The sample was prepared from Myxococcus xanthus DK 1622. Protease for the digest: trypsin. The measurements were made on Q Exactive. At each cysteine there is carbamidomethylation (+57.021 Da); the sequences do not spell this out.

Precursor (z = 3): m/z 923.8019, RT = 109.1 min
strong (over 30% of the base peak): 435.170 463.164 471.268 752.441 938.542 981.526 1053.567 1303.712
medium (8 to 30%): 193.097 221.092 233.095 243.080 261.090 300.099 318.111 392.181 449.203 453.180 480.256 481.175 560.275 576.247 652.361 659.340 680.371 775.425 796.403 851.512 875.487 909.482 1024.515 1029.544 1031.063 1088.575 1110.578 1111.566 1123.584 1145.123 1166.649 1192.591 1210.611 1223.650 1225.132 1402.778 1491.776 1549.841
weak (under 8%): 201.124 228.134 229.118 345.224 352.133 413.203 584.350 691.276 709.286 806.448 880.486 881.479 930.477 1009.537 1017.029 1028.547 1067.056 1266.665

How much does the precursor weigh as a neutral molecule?
Computed: 2768.384 Da. Method: (m/z − 1.00728) × 3.

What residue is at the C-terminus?
R, arginine.

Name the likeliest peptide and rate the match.
1) EMGYLDVPDSLFVHLDSVPALPAQR (confident)

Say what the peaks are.
int. GY-28 = 193.097 | int. SL = 201.124 | int. GY = 221.092 | int. LD = 229.118 | a2 = 233.095 | b2-18 = 243.080 | b2 = 261.090 | b3-18 = 300.099 | b3 = 318.111 | int. MGY = 352.133 | int. YLD = 392.181 | int. PDSL = 413.203 | int. GYLD = 449.203 | a4 = 453.180 | b4-18 = 463.164 | y4 = 471.268 | b4 = 481.175 | int. PDSLF = 560.275 | b5-18 = 576.247 | y5 = 584.350 | y12(2+) = 652.361 | int. PDSLFV = 659.340 | b6-18 = 691.276 | b6 = 709.286 | y7 = 752.441 | y14(2+) = 775.425 | y8 = 851.512 | y16(2+) = 875.487 | y9 = 938.542 | y18(2+) = 981.526 | y19(2+) = 1031.063 | y10 = 1053.567 | y20(2+) = 1088.575 | y21(2+) = 1145.123 | y11 = 1166.649 | y12 = 1303.712 | y13 = 1402.778 | y14 = 1549.841

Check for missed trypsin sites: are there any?
The peptide contains none.